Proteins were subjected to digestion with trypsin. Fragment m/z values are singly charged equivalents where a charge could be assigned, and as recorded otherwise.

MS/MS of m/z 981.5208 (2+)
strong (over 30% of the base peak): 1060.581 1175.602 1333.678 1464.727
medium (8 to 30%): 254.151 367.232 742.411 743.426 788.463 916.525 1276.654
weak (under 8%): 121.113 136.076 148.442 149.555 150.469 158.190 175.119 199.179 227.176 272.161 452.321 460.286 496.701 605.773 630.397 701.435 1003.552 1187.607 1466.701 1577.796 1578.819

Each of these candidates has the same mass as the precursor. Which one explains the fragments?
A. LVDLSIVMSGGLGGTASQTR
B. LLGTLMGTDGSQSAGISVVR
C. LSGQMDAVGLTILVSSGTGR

Answer: B

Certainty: near certain
Peak labels:
y1 +R: 175.12
y4 +SVV: 460.29
y6 +GI: 630.40
y7 +A: 701.44
y8 +S: 788.46
y9 +Q: 916.53
y10 +S: 1003.55
y11 +G: 1060.58
y12 +D: 1175.60
y13 +T: 1276.65
y14 +G: 1333.68
y15 +M: 1464.73
y16 +L: 1577.80
b2 +LL: 227.18
b4-H2O: 367.23
a2: 199.18
internal LGT-H2O: 254.15
internal LGT: 272.16